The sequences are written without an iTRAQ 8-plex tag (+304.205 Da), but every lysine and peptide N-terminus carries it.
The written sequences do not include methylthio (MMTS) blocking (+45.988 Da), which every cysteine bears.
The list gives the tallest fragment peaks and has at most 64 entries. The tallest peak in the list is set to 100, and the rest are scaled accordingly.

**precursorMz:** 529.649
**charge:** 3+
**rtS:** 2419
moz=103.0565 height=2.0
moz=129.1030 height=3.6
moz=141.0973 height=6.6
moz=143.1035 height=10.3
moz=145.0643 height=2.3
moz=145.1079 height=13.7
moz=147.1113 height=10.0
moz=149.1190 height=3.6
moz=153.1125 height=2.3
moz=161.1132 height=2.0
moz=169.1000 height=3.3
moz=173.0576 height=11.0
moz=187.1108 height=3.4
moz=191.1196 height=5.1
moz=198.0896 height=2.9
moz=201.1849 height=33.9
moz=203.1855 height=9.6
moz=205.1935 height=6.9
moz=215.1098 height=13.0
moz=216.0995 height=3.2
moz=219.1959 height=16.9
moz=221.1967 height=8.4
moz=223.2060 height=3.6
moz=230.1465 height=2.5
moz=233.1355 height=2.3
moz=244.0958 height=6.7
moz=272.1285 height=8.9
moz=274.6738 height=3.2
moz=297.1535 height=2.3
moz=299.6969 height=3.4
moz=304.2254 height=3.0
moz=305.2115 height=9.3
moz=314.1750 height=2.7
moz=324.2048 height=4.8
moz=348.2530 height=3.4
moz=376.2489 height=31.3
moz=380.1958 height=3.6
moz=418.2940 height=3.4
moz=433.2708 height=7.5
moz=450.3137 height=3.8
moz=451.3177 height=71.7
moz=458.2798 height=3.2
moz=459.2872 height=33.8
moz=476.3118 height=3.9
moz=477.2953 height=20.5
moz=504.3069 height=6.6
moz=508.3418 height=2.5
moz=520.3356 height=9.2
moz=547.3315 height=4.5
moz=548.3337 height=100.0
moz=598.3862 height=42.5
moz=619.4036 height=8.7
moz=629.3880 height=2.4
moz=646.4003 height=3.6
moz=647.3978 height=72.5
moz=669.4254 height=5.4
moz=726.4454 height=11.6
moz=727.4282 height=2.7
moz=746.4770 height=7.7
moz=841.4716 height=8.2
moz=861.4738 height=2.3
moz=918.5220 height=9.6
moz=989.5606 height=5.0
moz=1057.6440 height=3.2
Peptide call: ATAVVDGAFK [secure]
Modifications: only the fixed ones | Monoisotopic mass: 1585.9289 Da | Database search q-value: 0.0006 | Protein: Peroxiredoxin-2 (PRDX2, P32119) | Residues: 17-26 | Species: Homo sapiens | Neutral mass: 1585.925 Da | Residues the ladder does not order: none
Annotated peaks: internal DG 173.06; y(2)++ 299.70; tag ion 305.21; a(1) 348.25; b(1) 376.25; y(1) 451.32; b(2)-H2O 459.29; b(2) 477.30; a(3) 520.34; b(3) 548.33; y(2) 598.39; a(4) 619.40; b(4)-H2O 629.39; b(4) 647.40; y(3) 669.43; y(4) 726.45; b(5) 746.48; y(5) 841.47; b(7) 918.52; b(8) 989.56

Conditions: The sample is from Homo sapiens. Sample conditions: strain: Calu-3; material: cells. Protease for the digest: trypsin. Tandem mass spectra were obtained on TripleTOF 5600.